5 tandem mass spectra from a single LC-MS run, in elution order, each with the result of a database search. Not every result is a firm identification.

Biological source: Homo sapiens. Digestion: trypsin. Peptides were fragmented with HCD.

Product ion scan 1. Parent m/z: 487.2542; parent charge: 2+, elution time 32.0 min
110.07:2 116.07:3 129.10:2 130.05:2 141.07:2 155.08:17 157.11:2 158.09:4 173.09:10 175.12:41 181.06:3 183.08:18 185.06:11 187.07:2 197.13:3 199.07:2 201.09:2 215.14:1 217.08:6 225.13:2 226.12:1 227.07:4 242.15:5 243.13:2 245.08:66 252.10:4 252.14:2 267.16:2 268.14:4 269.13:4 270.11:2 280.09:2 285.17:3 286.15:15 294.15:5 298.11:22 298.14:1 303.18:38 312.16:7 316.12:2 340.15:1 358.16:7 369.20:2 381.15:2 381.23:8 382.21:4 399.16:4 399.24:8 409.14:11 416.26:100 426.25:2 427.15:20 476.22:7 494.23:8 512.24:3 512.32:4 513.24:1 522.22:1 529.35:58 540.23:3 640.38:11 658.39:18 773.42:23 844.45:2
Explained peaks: y1 175.12, y2 303.18, y3 416.26, y4 529.35, y5 658.39, y6 773.42, y7 844.45, b2 201.09, b3 316.12, y1-H2O 157.11, y1-NH3 158.09, y2-H2O 285.17, y2-NH3 286.15, y3-NH3 399.24, y4-NH3 512.32, y5-H2O 640.38, b2-H2O 183.08, b3-H2O 298.11, b4-H2O 427.15, b5-H2O 540.23, a2 173.09, int. AN[+0.9840] 187.07, int. N[+0.9840]E-CO 217.08, int. N[+0.9840]E-H2O 227.07, int. LQ 242.15, int. N[+0.9840]E 245.08, int. N[+0.9840]EI-H2O 340.15, int. N[+0.9840]EI 358.16
Hits:
* EAN[+0.9840]EILQR (0.99)
Molecular formula: C40H68N12O16; Measured neutral mass: 972.494 Da

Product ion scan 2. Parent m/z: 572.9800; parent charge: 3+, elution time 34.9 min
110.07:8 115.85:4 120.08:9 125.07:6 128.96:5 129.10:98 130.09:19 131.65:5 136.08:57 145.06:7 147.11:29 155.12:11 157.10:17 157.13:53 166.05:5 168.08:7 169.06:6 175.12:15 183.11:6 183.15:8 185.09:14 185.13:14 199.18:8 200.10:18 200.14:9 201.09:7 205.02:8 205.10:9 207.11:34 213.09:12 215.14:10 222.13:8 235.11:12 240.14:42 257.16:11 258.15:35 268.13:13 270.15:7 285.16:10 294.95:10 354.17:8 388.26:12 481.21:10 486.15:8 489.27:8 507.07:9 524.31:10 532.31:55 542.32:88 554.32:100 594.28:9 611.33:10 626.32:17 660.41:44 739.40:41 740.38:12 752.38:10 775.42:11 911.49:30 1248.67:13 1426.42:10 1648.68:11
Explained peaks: y1 147.11, y3 388.26, y5 532.31, y6 660.41, y12 1248.67, b2 185.13, y1-H2O 129.10, y1-NH3 130.09, y2-H2O 257.16, y2-NH3 258.15, a2 157.13, int. QGV 285.16
Hits:
* IAQGVSGSIQ[+0.9840]DKGSIQK (0.80)
* IAQ[+0.9840]GVSGSIQDKGSIQK (0.10)
Same sequence; the site is what is uncertain.
Protein match: Inosine-5'-monophosphate dehydrogenase 1 (IMPDH1, P20839); Position in protein: 439-455; Measured neutral mass: 1715.918 Da

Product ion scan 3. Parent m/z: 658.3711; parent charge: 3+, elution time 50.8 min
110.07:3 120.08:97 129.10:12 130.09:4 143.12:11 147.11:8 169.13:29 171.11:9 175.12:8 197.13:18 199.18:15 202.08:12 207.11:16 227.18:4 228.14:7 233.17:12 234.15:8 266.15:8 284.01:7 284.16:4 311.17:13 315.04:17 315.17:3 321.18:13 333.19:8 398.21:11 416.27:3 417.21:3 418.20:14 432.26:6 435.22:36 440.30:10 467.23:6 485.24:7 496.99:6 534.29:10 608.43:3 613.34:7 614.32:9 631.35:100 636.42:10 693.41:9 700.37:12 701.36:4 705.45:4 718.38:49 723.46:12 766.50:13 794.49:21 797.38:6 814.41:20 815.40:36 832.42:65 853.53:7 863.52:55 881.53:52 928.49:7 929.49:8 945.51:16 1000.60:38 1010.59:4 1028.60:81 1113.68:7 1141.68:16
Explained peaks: y1 147.11, y2 234.15, y3 321.18, y4 435.22, y5 534.29, y6 631.35, y7 718.38, y8 832.42, y9 945.51, b2 171.11, b4 440.30, b6 636.42, b7 723.46, b8 794.49, b9 881.53, b10 1028.60, b11 1141.68, y1-H2O 129.10, y1-NH3 130.09, y4-H2O 417.21, y4-NH3 418.20, y6-H2O 613.34, y6-NH3 614.32, y7-H2O 700.37, y8-H2O 814.41, y8-NH3 815.40, y9-NH3 928.49, b7-H2O 705.45, b9-H2O 863.52, b9-H2O^2 432.26, b10-H2O 1010.59, a2 143.12, a6 608.43, a8 766.50, a9 853.53, a10 1000.60, a11 1113.68, int. PV-CO 169.13, int. PV 197.13, int. LI-CO 199.18, int. NS 202.08, int. LI 227.18, int. LN 228.14, int. PVS-H2O 266.15, int. PVS 284.16, int. PVN 311.17, int. LNS 315.17, int. NSPV 398.21, int. PVNSS 485.24, immonium F 120.08
Hits:
* GLIRPVSASFLNSPVNSSK (0.99)
Molecular formula: C87H145N25O27; Protein match: ATP synthase F(0) complex subunit C1, mitochondrial (ATP5MC1, P05496); Position in protein: 20-38; Measured neutral mass: 1972.091 Da

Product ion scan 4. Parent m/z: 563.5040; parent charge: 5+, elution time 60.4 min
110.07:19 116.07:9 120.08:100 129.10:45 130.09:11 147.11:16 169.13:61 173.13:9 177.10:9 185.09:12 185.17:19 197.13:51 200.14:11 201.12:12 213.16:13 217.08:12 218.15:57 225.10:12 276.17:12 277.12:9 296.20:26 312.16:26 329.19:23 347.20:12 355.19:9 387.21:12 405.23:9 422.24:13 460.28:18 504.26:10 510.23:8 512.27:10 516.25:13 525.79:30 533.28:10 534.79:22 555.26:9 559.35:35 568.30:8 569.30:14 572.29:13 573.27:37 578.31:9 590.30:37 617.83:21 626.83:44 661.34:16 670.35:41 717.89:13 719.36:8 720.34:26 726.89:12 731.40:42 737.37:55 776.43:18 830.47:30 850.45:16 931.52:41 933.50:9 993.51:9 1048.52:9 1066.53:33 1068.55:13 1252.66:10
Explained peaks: y1 147.11, y2 218.15, y3 347.20, y4 460.28, y5 559.35, y7 731.40, y8 830.47, y9 931.52, y10^2 534.79, y11^2 578.31, y12 1252.66, y12^2 626.83, y13^2 670.35, y14^2 726.89, y15^2 776.43, b2 276.17, b4 533.28, b5 590.30, b6 737.37, b7 850.45, b9 1066.53, y1-H2O 129.10, y1-NH3 130.09, y2-H2O 200.14, y2-NH3 201.12, y3-H2O 329.19, y10-H2O^2 525.79, y11-H2O^2 569.30, y12-H2O^2 617.83, y13-H2O^2 661.34, y14-H2O^2 717.89, b3-H2O 387.21, b4-NH3 516.25, b5-H2O 572.29, b5-NH3 573.27, b6-H2O 719.36, b6-NH3 720.34, b9-H2O 1048.52, int. PV-CO 169.13, int. SP 185.09, int. VL-CO 185.17, int. PV 197.13, int. VL 213.16, int. TD 217.08, int. SH 225.10, int. FE 277.12, int. PVV 296.20, int. DPV 312.16, immonium H 110.07, immonium F 120.08
Hits:
* KFEQGFITDPVVLSPSHTVGDVLEAK (0.99)
Molecular formula: C128H201N31O40; Protein match: Inosine-5'-monophosphate dehydrogenase 1 (IMPDH1, P20839); Position in protein: 109-134; Measured neutral mass: 2812.484 Da

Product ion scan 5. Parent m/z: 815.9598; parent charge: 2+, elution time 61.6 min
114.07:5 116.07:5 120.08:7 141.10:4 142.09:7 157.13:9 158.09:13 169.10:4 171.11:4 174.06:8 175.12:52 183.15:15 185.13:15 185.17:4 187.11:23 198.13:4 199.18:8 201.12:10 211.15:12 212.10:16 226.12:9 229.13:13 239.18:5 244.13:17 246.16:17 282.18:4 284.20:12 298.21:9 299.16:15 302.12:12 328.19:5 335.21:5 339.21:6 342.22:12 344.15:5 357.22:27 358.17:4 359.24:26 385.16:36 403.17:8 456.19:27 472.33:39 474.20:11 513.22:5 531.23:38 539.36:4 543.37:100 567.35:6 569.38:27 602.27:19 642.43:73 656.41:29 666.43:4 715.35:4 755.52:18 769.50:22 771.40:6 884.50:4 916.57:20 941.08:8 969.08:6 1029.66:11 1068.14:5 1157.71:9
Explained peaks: y1 175.12, y4 472.33, y5 569.38, y6 656.41, y7 769.50, y8 916.57, y9 1029.66, y11 1157.71, b1 174.06, b2 302.12, b3 403.17, b4 474.20, b5 531.23, b6 602.27, b7 715.35, y1-NH3 158.09, b3-H2O 385.16, b4-H2O 456.19, b5-H2O 513.22, int. PA-CO 141.10, int. AL-CO 157.13, int. PA 169.10, int. AL 185.13, int. IS 201.12, int. PAL 282.18, int. ALI 298.21, int. QTAG 358.17, immonium F 120.08
Hits:
* [+42.0106]-MQTAGALFISPALIR (0.98)
Molecular formula: C74H123N19O20S; Protein match: ATP synthase F(0) complex subunit C1, mitochondrial (ATP5MC1, P05496); Position in protein: 1-15; Measured neutral mass: 1629.905 Da